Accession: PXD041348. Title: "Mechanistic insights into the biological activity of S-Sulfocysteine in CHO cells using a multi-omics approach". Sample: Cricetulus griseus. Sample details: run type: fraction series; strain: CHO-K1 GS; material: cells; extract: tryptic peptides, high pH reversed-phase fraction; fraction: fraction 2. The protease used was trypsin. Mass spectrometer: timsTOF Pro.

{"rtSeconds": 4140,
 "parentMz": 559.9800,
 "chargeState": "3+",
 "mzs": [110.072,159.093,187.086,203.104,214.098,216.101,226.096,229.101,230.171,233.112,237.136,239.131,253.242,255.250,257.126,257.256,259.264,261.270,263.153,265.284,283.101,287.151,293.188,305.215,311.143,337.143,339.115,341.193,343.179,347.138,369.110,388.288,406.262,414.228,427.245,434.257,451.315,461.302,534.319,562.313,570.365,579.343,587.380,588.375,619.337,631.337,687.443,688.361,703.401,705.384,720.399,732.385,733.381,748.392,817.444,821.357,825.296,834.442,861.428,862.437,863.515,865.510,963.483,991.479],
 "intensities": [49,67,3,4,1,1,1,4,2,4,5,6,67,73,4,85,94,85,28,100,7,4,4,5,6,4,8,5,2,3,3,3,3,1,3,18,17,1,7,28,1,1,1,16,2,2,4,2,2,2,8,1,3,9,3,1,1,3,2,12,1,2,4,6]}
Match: (+304.21)-EQWNEVHK(+304.21)
Confidence in the match: very high, 99%
Mods: a TMTpro tag on the N-terminus and a TMTpro tag on K8
Theoretical neutral mass: 1676.9131 Da
Precursor error: +3.0 ppm
Cleavages seen: 7 of 7
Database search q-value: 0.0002
Peak assignments:
- 451.32: y1
- 588.38: y2
- 687.44: y3
- 434.26: b1
- 562.31: b2
- 748.39: b3
- 862.44: b4
- 991.48: b5
- 570.37: y2-H2O
- 406.26: a1
- 534.32: a2
- 720.40: a3
- 834.44: a4
- 963.48: a5
- 110.07: immonium H
- 159.09: immonium W
- 305.22: tag ion